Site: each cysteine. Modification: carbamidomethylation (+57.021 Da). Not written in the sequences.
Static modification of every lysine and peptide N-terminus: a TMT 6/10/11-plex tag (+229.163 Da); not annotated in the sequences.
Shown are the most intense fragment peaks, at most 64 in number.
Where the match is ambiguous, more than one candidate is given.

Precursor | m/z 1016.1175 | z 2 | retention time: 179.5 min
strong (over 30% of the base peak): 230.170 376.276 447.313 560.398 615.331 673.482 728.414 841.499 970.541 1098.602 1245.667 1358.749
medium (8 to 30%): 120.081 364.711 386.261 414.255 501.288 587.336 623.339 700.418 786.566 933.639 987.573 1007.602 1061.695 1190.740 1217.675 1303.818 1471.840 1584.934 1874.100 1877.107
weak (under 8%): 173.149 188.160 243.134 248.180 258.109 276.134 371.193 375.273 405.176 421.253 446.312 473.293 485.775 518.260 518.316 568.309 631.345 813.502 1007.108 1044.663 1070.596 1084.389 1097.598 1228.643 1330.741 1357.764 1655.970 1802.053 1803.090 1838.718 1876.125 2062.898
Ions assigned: 120.081 [imm. F], 230.170 [cleaved tag], 243.134 [int(LE)], 258.109 [int(EQ)], 276.134 [int(QF)], 371.193 [int(LEQ)], 376.276 [y1], 386.261 [a2], 405.176 [int(EQF)], 414.255 [b2], 447.313 [y2], 473.293 [a3], 501.288 [b3], 518.260 [int(LEQF)], 560.398 [y3], 587.336 [a4], 615.331 [b4], 673.482 [y4], 700.418 [a5], 728.414 [b5], 786.566 [y5], 813.502 [a6], 841.499 [b6], 933.639 [y6], 970.541 [b7], 1007.108 [p-18(2+)], 1007.602 [p-17(2+)], 1044.663 [y7-17], 1061.695 [y7], 1098.602 [b8], 1190.740 [y8], 1217.675 [a9], 1228.643 [b9-17], 1245.667 [b9], 1303.818 [y9], 1358.749 [b10], 1471.840 [b11], 1584.934 [b12], 1655.970 [b13]
Likeliest peptide: PSSNLLEQFILLAK
Confidence: 0.99
Explained intensity: 87%
Protein match: COP9 signalosome complex subunit 7b (COPS7B, Q9H9Q2)
Protein positions: 7-20
Species: Homo sapiens
Order not fixed by the main ion series: P1-S2

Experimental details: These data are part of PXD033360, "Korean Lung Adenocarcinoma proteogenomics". The analysed material came from Homo sapiens. Sample conditions: material: lung tissue; clinical group: never-smoker lung adenocarcinoma without EGFR or ALK alteration; extract: tryptic peptides, high-pH reversed-phase fraction, global proteome; fraction: 3. The protease here was trypsin. MS2 spectra: HCD, acquired on Q Exactive.